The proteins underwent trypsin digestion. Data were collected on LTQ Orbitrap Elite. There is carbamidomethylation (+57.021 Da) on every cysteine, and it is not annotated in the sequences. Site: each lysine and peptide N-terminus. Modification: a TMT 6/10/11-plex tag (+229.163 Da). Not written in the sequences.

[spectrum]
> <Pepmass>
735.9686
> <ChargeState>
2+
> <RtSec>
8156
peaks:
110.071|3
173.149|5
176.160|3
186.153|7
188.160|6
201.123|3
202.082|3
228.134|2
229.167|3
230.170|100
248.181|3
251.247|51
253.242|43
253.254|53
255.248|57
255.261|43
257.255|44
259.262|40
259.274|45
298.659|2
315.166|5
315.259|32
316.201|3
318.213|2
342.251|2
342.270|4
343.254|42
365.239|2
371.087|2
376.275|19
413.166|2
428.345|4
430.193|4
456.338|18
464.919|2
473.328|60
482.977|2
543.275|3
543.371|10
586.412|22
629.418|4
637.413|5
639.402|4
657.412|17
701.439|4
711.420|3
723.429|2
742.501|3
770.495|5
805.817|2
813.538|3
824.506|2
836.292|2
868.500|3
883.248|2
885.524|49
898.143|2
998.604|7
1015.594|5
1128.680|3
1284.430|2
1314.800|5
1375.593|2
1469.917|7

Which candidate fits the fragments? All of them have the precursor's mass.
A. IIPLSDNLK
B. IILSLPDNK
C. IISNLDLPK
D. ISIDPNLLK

Choice C (IISNLDLPK). Totals of matched b and y ions: 5 for A, 5 for B, 13 for C and 5 for D.

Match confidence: 99%
Annotation:
376.275 → y1
473.328 → y2
586.412 → y3
701.439 → y4
1015.594 → y7
1128.680 → y8
343.254 → b1
456.338 → b2
543.371 → b3
657.412 → b4
770.495 → b5
885.524 → b6
998.604 → b7
639.402 → b4-H2O
868.500 → b6-NH3
315.259 → a1
428.345 → a2
629.418 → a4
742.501 → a5
315.166 → int. ISN
430.193 → int. SNLD
230.170 → intact tag